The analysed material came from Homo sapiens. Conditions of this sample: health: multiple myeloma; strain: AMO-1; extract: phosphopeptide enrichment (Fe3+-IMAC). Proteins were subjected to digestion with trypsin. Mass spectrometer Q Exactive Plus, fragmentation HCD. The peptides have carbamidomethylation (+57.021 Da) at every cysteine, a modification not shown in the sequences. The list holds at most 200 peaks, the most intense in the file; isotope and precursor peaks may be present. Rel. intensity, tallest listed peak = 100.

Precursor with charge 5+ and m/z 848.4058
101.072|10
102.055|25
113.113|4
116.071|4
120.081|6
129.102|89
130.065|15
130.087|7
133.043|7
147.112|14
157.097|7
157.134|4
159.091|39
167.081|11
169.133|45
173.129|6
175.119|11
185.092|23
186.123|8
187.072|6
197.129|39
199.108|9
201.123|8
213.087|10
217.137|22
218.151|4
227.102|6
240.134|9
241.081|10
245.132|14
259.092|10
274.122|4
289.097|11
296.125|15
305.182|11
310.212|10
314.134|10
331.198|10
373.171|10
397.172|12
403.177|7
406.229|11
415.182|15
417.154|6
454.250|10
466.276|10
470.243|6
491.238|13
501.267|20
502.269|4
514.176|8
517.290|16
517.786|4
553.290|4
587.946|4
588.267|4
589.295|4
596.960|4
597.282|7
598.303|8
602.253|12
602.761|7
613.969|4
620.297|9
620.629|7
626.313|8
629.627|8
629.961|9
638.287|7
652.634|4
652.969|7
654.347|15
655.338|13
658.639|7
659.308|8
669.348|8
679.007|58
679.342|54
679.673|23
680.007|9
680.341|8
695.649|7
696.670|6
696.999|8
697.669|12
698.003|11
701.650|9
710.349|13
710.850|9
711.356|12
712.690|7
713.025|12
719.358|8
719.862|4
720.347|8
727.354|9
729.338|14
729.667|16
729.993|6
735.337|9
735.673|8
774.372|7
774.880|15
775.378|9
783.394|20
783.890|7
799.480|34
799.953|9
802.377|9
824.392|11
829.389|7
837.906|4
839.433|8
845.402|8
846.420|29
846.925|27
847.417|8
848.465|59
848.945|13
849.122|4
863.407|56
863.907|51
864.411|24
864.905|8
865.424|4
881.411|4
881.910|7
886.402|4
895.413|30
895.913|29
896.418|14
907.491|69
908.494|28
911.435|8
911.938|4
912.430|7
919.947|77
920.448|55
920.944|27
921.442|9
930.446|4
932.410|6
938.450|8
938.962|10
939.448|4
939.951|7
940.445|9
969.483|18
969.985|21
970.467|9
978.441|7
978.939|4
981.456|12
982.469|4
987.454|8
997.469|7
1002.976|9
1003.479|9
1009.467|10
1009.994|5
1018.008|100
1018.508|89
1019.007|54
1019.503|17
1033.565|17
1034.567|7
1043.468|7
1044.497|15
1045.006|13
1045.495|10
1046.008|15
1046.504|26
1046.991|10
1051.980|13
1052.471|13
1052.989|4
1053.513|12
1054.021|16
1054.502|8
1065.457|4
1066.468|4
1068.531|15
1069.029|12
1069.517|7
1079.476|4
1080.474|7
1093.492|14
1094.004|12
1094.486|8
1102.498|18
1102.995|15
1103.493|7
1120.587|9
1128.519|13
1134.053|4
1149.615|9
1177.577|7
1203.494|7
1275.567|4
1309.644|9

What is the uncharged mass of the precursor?
4236.993 Da, which is the difference m/z − 1.00728 multiplied by 5.

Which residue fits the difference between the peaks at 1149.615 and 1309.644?
Spacing 160.029 -> cysteine (C) with carbamidomethylation, residue mass 160.031.

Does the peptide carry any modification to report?
Yes, it has phosphorylation on S9.

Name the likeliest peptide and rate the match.
KEDKPEGQS(+79.97)PVKAEWPSETPVLCQQCGGKPGVTFTSAK, near certain

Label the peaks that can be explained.
y19++ (1018.008); y1-H2O (129.102); y19++ 13C (1018.508); y17++ (919.947); y9 (907.491); y19+++ (679.007); y16++ (863.407); y17++ 13C (920.448); y19++ 13C2 (1019.007); y19+++ 13C (679.342); y16++ 13C (863.907); int(PV-CO) (169.133); int(PV) (197.129); Imm-W (159.091); b15++ (895.413); b15++ 13C (895.913); b15-H3PO4++ (846.420); y9 13C (908.494); y17++ 13C2 (920.944); b15-H3PO4++ 13C (846.925); Imm-E (102.055); y16++ 13C2 (864.411); y19+++ 13C2 (679.673); int(PS) (185.092); y18++ 13C (969.985); y15++ (783.394); b4 (501.267); b19++ (1102.498); y18++ (969.483); y19++ 13C3 (1019.503); b19-H3PO4++ 13C (1054.021); int(PSE-H2O) (296.125); y20++ (1068.531); int(PSET) (415.182); b19++ 13C (1102.995); y15-NH3++ (774.880); y6 (654.347); y1 (147.112); b15++ 13C2 (896.418); b19-H2O++ (1093.492); b13-NH3++ (729.338); y13++ (655.338); b18++ (1051.980); b9-H3PO4++ (491.238); b9-H3PO4 (981.456); y20+++ 13C (713.025); y20++ 13C (1069.029); b19-H3PO4++ (1053.513); int(PS-H2O) (167.081); int(CQ) (289.097); y3 (305.182); y4 (406.229); Imm-Q (101.072); b3 (373.171); int(PSE) (314.134); int(PVL) (310.212); y9++ (454.250); b16+++ 13C (629.961); b14++ (802.377); b6 (727.354); y17++ 13C3 (921.442); y19+++ 13C3 (680.007); b2-H2O (240.134); b18-H3PO4++ 13C (1003.479); b19+++ (735.337); int(TP) (199.108); y13 (1309.644); y12 (1149.615); y15-NH3++ 13C (775.378); b18+++ (701.650); b18-H3PO4++ (1002.976); b19+++ 13C (735.673); b17++ (987.454); y16++ 13C3 (864.905); b16+++ (629.627); int(PVLCQ) (598.303); int(GK) (186.123); y17-NH3++ (911.435); y2-NH3 (201.123); y14++ (719.358); b15+++ (597.282); b19++ 13C2 (1103.493); int(GV) (157.097); b17-H2O++ (978.441); y20+++ (712.690); b11-H3PO4 (1177.577); b18-NH3++ (1043.468); Imm-C(cam) (133.043); b17+++ (658.639); y15++ 13C (783.890); y1-NH3 (130.087); int(CGGK) (403.177); b11++ (638.287); int(PVLC) (470.243); Imm-F (120.081); int(PE) (227.102); int(EG) (187.072); int(CQQ) (417.154); b11-H3PO4++ (589.295); int(PGVTF) (502.269); int(LC) (274.122); y17-NH3++ 13C (911.938); y2 (218.151); b9-H3PO4 13C (982.469); y14++ 13C (719.862); b15-H2O++ (886.402); y5 (553.290); b11 (1275.567); b17-H2O++ 13C (978.939)

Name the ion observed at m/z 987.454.
That peak, m/z 987.454, is b17++: the first 17 residues (KEDKPEGQSPVKAEWPS), charge 2+.